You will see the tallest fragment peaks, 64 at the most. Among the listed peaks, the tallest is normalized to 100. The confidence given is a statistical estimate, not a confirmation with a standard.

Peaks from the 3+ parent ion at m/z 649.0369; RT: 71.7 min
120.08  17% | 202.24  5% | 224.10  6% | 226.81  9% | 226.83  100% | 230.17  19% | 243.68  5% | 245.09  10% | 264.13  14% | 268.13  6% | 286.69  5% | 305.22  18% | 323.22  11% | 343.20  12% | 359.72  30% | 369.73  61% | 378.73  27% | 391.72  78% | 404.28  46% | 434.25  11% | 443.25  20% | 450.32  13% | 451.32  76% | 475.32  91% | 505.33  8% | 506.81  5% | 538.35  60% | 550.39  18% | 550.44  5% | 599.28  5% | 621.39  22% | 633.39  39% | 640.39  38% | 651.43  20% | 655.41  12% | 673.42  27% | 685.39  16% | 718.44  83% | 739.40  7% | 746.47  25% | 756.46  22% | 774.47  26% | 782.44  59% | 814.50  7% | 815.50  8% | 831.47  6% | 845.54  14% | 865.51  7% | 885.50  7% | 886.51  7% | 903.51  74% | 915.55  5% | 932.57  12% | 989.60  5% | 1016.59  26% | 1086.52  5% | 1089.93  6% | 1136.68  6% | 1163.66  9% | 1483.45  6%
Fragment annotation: 120.08 imm F, 245.09 int(PM[Oxidation]), 305.22 tag ion, 343.20 y3++, 359.72 y4-CH4SO++, 391.72 y4++, 404.28 b1, 451.32 y1, 475.32 b2, 538.35 y2, 621.39 y3-CH4SO, 655.41 b4-H2O, 673.42 b4, 685.39 y3, 718.44 y4-CH4SO, 756.46 b5-H2O, 774.47 b5, 782.44 y4, 865.51 y5-CH4SO, 885.50 b6-H2O, 886.51 b6-H2O isotope, 903.51 b6, 1016.59 b7, 1163.66 b8
Candidates:
* [TMTpro]-VAPTTELFPM[Oxidation]SK[TMTpro] | 0.99
Molecular formula: C76[13C]14H147N15[15N]4O25S
Calculated mass: 1944.0887 Da
Precursor mass error: +0.1 ppm
Intensity explained: 60%
Cleavages seen: 10 of 11
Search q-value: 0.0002
Measured neutral mass: 1944.089 Da
Order not fixed by the main ion series: P3-T4
Likely interfering peptide: [TMTpro]-SIQIVSPTYTVK[TMTpro] (3+), giving 505.33 b2, 550.39 y2, 633.39 b3, 651.43 y3, 746.47 b4, 814.50 y4, 845.54 b5, 932.57 b6

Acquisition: The enzyme used for digestion was trypsin. Which instrument? Orbitrap Fusion Lumos.